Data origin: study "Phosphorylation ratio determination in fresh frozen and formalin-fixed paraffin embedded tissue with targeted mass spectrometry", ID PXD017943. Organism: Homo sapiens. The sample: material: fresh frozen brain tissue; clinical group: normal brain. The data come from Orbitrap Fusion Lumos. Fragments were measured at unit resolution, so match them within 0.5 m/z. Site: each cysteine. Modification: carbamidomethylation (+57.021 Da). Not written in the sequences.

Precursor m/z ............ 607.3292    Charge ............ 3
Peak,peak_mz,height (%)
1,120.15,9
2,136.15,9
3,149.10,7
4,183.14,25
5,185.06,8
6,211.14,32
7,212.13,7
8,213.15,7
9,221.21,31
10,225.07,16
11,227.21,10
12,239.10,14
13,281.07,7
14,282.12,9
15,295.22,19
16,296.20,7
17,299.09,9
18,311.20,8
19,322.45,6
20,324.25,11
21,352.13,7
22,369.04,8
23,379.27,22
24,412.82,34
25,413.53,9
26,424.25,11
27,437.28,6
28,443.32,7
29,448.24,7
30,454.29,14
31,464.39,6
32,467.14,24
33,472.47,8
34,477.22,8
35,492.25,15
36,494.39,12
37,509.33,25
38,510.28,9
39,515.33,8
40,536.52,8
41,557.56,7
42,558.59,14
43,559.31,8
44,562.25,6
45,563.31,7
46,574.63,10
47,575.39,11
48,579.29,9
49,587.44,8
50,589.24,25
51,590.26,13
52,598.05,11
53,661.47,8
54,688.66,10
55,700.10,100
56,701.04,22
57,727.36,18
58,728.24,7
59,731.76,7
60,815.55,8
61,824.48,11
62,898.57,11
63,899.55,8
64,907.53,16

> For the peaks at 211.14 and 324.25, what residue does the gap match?
The match is leucine or isoleucine (L/I): gap 113.11, residue mass 113.08.

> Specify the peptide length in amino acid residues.
Its length is 16 residues.

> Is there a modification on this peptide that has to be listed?
Yes, report phosphorylation on T9.

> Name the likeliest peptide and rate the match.
* IPIPPSPLT[+79.9663]PPDLNLR	95%

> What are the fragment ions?
ion	m/z
y13-98^2 or y12^2	700.10
y7^2	412.82
b2	211.14
a2	183.14
y6	727.36
y8-98	907.53
y8-98^2	454.29
b9-98	898.57
b3	324.25
y7	824.48
p-98^3	574.63
y4	515.33
b8	815.55
y10-98^2	559.31
b9-98 M+1	899.55
y6 M+1	728.24

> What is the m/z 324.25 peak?
m/z 324.25: b3, the first 3 residues (IPI), charge 1+.

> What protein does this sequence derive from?
Protein FAM217B (FAM217B, Q9NTX9), residues 103 to 118.